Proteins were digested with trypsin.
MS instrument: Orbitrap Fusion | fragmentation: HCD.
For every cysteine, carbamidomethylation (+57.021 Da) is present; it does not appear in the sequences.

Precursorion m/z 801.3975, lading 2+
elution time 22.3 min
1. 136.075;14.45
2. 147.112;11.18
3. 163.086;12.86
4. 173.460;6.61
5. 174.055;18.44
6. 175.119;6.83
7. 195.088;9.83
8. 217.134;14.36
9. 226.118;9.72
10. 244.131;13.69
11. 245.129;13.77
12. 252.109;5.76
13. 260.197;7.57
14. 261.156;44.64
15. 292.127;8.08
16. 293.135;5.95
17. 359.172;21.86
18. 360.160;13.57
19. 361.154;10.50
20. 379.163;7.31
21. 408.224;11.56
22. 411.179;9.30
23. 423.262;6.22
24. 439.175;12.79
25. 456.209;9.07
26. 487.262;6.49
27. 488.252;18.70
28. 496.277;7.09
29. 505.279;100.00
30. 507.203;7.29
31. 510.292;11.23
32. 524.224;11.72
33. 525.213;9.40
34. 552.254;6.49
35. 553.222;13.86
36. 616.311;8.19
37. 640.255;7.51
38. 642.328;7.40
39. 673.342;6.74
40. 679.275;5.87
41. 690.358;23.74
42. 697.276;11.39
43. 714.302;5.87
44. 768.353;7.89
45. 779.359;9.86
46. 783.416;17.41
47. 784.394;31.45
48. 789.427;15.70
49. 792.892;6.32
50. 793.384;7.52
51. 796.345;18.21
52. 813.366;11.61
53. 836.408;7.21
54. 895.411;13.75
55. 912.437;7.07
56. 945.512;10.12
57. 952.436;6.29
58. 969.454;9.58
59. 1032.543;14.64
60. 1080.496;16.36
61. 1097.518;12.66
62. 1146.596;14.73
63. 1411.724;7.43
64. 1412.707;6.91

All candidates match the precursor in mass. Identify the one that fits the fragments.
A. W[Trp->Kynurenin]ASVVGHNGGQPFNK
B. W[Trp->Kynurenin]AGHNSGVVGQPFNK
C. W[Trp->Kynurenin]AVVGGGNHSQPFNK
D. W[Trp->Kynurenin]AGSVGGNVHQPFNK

(B)

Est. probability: 0.90
Peak annotations: 147.112 -> y(1) | 163.086 -> a(1) | 195.088 -> int(GH) | 217.134 -> int(PF-CO) | 226.118 -> int(QP) | 244.131 -> y(2)-NH3 | 245.129 -> int(PF) | 252.109 -> int(HN) | 261.156 -> y(2) | 359.172 -> int(PFN) | 408.224 -> y(3) | 488.252 -> y(4)-NH3 | 505.279 -> y(4) | 553.222 -> b(5)-NH3 | 616.311 -> y(5)-NH3 | 640.255 -> b(6)-NH3 | 642.328 -> y(12)^2 | 673.342 -> y(6)-NH3 | 690.358 -> y(6) | 697.276 -> b(7)-NH3 | 714.302 -> b(7) | 789.427 -> y(7) | 792.892 -> precursor-NH3^2 | 796.345 -> b(8)-NH3 | 813.366 -> b(8) | 895.411 -> b(9)-NH3 | 912.437 -> b(9) | 945.512 -> y(9) | 952.436 -> b(10)-NH3 | 969.454 -> b(10) | 1032.543 -> y(10) | 1080.496 -> b(11)-NH3 | 1097.518 -> b(11) | 1146.596 -> y(11) | 1411.724 -> y(14)